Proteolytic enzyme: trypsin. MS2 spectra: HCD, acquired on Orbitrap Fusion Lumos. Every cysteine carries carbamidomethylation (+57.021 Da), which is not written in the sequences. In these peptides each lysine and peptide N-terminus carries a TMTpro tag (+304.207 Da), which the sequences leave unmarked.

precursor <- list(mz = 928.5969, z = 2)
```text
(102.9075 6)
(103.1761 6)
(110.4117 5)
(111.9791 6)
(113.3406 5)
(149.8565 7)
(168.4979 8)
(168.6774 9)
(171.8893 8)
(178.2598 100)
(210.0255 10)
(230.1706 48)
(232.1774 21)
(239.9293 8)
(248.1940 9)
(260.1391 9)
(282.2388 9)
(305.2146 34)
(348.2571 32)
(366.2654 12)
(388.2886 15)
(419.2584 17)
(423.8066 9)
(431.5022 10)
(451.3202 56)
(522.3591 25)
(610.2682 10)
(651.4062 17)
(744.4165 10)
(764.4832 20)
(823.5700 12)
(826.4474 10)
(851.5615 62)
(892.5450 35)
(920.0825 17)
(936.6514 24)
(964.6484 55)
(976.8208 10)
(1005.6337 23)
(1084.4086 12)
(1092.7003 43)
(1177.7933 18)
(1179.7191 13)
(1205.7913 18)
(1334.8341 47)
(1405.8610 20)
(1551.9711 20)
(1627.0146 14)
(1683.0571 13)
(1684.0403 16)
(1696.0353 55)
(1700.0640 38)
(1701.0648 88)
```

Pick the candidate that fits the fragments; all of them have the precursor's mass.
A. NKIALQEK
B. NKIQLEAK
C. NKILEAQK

B, that is, NKIQLEAK.

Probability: 99%
Marked peaks:
851.5615: b2
451.3202: y1
964.6484: b3
1334.8341: b6
1092.7003: b4
892.5450: y5
305.2146: cleaved tag
522.3591: y2
936.6514: a3
1005.6337: y6
764.4832: y4
1405.8610: b7
1205.7913: b5
1177.7933: a5
651.4062: y3
920.0825: parent-NH3++
419.2584: b1
823.5700: a2